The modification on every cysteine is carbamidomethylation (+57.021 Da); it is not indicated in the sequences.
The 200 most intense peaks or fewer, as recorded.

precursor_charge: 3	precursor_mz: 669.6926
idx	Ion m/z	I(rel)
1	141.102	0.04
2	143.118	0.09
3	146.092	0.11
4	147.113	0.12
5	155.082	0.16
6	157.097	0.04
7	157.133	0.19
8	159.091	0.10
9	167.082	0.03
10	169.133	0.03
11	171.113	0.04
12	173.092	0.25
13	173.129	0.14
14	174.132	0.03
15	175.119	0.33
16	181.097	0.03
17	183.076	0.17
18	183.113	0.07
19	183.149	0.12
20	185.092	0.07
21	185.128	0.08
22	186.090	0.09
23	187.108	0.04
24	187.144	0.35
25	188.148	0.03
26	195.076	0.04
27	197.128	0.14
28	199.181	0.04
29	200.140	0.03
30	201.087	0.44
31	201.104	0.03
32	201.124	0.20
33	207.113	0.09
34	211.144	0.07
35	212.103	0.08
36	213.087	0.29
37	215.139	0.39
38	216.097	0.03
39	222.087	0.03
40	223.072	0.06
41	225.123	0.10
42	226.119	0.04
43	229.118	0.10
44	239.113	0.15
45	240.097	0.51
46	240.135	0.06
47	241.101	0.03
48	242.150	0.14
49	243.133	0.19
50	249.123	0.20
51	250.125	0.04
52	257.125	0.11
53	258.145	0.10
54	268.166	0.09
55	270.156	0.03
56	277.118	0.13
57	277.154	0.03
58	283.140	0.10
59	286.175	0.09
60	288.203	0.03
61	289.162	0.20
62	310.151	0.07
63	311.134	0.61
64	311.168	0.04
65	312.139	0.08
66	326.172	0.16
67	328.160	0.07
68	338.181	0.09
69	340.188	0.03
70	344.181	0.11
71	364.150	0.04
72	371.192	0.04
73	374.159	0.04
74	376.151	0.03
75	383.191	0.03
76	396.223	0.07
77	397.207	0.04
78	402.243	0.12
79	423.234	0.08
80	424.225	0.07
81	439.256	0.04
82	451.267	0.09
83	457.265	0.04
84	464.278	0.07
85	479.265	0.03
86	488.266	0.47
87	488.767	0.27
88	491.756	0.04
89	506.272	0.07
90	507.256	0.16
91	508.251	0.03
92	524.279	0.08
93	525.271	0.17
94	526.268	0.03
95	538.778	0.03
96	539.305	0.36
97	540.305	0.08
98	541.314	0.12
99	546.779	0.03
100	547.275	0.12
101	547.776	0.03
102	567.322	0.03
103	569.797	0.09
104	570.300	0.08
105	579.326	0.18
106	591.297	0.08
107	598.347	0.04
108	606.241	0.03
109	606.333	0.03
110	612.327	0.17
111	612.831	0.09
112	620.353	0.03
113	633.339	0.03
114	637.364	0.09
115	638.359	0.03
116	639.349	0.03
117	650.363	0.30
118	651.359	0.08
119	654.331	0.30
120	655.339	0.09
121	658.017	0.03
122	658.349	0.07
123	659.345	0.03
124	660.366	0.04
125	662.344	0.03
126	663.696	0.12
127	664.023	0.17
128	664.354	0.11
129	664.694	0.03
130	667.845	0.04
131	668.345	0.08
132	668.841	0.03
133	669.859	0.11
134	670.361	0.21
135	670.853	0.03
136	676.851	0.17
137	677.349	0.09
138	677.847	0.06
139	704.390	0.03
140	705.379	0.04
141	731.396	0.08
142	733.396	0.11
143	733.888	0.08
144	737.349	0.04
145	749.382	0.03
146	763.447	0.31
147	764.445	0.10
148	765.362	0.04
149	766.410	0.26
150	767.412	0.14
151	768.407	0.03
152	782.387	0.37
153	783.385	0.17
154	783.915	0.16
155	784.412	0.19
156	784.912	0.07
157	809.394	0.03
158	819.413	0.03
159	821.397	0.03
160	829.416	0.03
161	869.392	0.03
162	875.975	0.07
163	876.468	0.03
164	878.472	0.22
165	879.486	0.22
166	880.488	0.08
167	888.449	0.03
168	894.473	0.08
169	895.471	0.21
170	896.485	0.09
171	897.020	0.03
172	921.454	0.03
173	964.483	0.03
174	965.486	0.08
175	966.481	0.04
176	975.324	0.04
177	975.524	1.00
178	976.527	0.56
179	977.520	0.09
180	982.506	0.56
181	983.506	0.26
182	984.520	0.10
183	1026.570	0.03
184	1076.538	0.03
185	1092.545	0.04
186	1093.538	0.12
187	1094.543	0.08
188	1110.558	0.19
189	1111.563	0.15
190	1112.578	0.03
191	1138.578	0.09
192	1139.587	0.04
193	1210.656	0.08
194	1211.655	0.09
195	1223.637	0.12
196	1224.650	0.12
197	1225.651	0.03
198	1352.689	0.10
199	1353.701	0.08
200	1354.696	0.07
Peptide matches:
* QQALTIELQSLQDHLNR	firm
Modified residues: none; Formula: C85H143N27O29; Monoisotopic mass: 2006.0545 Da; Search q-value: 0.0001; Order not shown by the fragments: none
Annotation: 157.133 (internal AL-CO), 173.129 (internal SL-CO), 174.132 (internal SL-CO 13C), 175.119 (y1), 183.113 (internal SL-H2O), 185.128 (internal AL), 187.144 (internal LT-CO), 188.148 (internal LT-CO 13C), 197.128 (internal LT-H2O), 201.124 (internal SL), 215.139 (internal LT), 216.097 (internal QS), 225.123 (internal IE-H2O), 239.113 (b2-H2O), 240.097 (b2-NH3), 241.101 (b2-NH3 13C), 242.150 (internal LQ), 243.133 (internal IE), 257.125 (b2), 268.166 (internal ALT-H2O), 270.156 (y4++), 286.175 (internal ALT), 289.162 (y2), 310.151 (b3-H2O), 311.134 (b3-NH3), 312.139 (b3-NH3 13C), 326.172 (internal TIE-H2O), 328.160 (b3), 344.181 (internal TIE), 371.192 (internal ELQ), 383.191 (y6-NH3++), 402.243 (y3), 423.234 (b4-H2O), 424.225 (b4-NH3), 457.265 (internal LTIE), 491.756 (y8++), 524.279 (b5-H2O), 525.271 (b5-NH3), 539.305 (y4), 540.305 (y4 13C), 546.779 (y9-H2O++), 547.275 (y9-NH3++), 547.776 (y9-NH3++ 13C), 612.327 (y10++), 612.831 (y10++ 13C), 637.364 (b6-H2O), 638.359 (b6-NH3), 654.331 (y5), 655.339 (y5 13C), 663.696 (prec-H2O+++), 664.023 (prec-NH3+++), 664.354 (prec-NH3+++ 13C), 664.694 (prec-NH3+++ 13C2), 667.845 (y11-H2O++), 676.851 (y11++), 677.349 (y11++ 13C), 677.847 (y11++ 13C2), 733.396 (y12++), 765.362 (y6-NH3), 766.410 (b7-H2O), 767.412 (b7-H2O 13C), 782.387 (y6), 783.385 (y6 13C), 783.915 (y13++), 784.412 (b7), 875.975 (y15++), 879.486 (b8-H2O), 880.488 (b8-H2O 13C), 895.471 (y7), 964.483 (y8-H2O), 965.486 (y8-NH3), 966.481 (y8-NH3 13C), 982.506 (y8), 983.506 (y8 13C), 1092.545 (y9-H2O), 1093.538 (y9-NH3), 1094.543 (y9-NH3 13C), 1110.558 (y9), 1111.563 (y9 13C), 1223.637 (y10), 1224.650 (y10 13C), 1225.651 (y10 13C2), 1352.689 (y11), 1353.701 (y11 13C), 1354.696 (y11 13C2)

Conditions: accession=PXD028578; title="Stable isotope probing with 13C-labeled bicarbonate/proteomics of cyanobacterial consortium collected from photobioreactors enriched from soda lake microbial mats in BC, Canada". The sample: organism: cyanobacterial consortium (Candidatus Phormidium alkaliphilum with heterotrophic bacteria); material: cell pellet; treatment: 13C-bicarbonate (2% 13C); setting: stirred photobioreactor, 16:8 h light:dark. Protease used: trypsin. Mass spectrometer: Q Exactive. Fragmentation method: HCD.